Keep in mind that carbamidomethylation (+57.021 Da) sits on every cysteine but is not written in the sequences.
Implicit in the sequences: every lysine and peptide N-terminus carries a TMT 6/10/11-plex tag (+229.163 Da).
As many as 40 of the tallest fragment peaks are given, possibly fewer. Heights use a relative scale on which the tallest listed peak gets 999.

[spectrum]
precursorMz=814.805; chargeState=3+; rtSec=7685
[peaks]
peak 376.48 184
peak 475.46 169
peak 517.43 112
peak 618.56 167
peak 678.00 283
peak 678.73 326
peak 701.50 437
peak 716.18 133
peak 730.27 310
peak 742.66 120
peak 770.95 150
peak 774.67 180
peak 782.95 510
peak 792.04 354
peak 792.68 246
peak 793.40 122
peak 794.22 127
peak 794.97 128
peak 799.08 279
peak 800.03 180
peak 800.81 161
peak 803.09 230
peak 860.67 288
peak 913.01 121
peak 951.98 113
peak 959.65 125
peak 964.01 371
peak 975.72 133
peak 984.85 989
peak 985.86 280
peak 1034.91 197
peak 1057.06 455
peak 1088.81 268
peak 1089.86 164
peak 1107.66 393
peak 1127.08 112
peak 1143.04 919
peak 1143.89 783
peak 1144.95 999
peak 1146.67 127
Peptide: TSVTLEVELTRPWPEVK
Chance of being right: 99%
Cleavages seen: 10 of 16
From protein: Obscurin (Obscn, A2AAJ9)
Protein positions: 2436-2452
Observed mass: 2441.393 Da
Order not fixed by the main ion series: S2-V3, L5-E6, L9-R11, P12-W13, P14-E15
What each peak is: {"376.48": "y1 +K", "475.46": "y2 +V", "701.50": "y4 +PE", "678.00": "y9 2+", "742.66": "y10 2+ +E", "792.04": "y11 2+ +V", "964.01": "y14 2+ +TLE", "1057.06": "y16 2+ +SV", "517.43": "b3 +TSV", "618.56": "b4 +T", "860.67": "b6 +LE", "959.65": "b7 +V", "1088.81": "b8 +E", "730.27": "b11 2+ +LTR", "975.72": "b15-H2O 2+", "984.85": "b15 2+ or y6", "1089.86": "b8 13C"}

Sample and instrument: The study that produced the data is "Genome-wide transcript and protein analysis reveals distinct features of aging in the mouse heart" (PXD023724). Taxonomy: Mus musculus. Whole hearts lysed in SDS buffer, reduced/alkylated, methanol/chloroform precipitated, Lys-C/trypsin digested, TMT 10-plex labelled, basic reversed-phase fractionated into 24 fractions, LC-MS/MS on Orbitrap Fusion. Proteins were digested with trypsin. The mass spectrometer used was Orbitrap Fusion, with CID as the fragmentation method. The fragment scans are low resolution (about ±0.5 m/z).